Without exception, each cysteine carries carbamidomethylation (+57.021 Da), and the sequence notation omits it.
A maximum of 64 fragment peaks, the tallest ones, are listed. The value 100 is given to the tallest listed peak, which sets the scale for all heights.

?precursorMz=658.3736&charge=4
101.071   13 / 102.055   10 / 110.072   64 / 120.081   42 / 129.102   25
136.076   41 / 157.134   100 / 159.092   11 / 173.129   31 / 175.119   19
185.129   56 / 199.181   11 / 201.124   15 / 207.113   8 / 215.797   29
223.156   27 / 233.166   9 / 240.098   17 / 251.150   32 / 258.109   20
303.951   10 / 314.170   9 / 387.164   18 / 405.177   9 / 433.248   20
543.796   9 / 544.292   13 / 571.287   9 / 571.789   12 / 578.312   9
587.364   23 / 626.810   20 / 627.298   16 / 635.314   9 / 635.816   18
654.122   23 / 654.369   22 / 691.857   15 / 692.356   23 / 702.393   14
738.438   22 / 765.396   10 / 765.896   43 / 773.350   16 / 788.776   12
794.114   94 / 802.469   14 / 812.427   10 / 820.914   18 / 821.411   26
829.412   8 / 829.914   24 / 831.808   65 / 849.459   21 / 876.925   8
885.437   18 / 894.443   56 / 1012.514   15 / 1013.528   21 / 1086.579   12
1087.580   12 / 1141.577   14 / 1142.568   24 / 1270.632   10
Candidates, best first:
1. HLFRVPNYQALLRGVLYQTVSR: 60%
2. something unlisted: 40%
Fragment ions:
101.071   13 immonium Q / 102.055   10 n/a / 110.072   64 immonium H / 120.081   42 immonium F / 129.102   25 n/a
136.076   41 immonium Y / 157.134   100 n/a / 159.092   11 n/a / 173.129   31 n/a / 175.119   19 y1
185.129   56 n/a / 199.181   11 n/a / 201.124   15 n/a / 207.113   8 n/a / 215.797   29 n/a
223.156   27 a2 / 233.166   9 n/a / 240.098   17 n/a / 251.150   32 b2 / 258.109   20 n/a
303.951   10 n/a / 314.170   9 n/a / 387.164   18 n/a / 405.177   9 n/a / 433.248   20 int(GVLY)
543.796   9 n/a / 544.292   13 n/a / 571.287   9 n/a / 571.789   12 n/a / 578.312   9 b9^2
587.364   23 n/a / 626.810   20 n/a / 627.298   16 n/a / 635.314   9 n/a / 635.816   18 n/a
654.122   23 precursor-NH3^4 / 654.369   22 precursor-NH3^4+i / 691.857   15 n/a / 692.356   23 n/a / 702.393   14 n/a
738.438   22 y13^2 / 765.396   10 n/a / 765.896   43 n/a / 773.350   16 n/a / 788.776   12 n/a
794.114   94 y20^3 / 802.469   14 y14^2 / 812.427   10 n/a / 820.914   18 n/a / 821.411   26 n/a
829.412   8 n/a / 829.914   24 n/a / 831.808   65 y21^3 / 849.459   21 n/a / 876.925   8 n/a
885.437   18 n/a / 894.443   56 n/a / 1012.514   15 n/a / 1013.528   21 n/a / 1086.579   12 n/a
1087.580   12 n/a / 1141.577   14 n/a / 1142.568   24 n/a / 1270.632   10 n/a
Likely co-fragmented peptide: ALEQFLQEYFDGNLKR/3 at m/z 657.67, with b2 185.129, b3 314.170, y5 587.364, y6 702.393, y7 849.459

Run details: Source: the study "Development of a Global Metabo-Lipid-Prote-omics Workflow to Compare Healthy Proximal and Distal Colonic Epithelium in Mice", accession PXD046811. Organism of origin: Mus musculus. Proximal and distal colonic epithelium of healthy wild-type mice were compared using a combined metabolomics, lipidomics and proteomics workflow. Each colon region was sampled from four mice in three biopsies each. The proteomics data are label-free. Sample conditions: genotype: wild type; health: healthy. Proteins were cut into peptides with trypsin. Tandem mass spectra were obtained on Q Exactive HF-X by means of HCD fragmentation.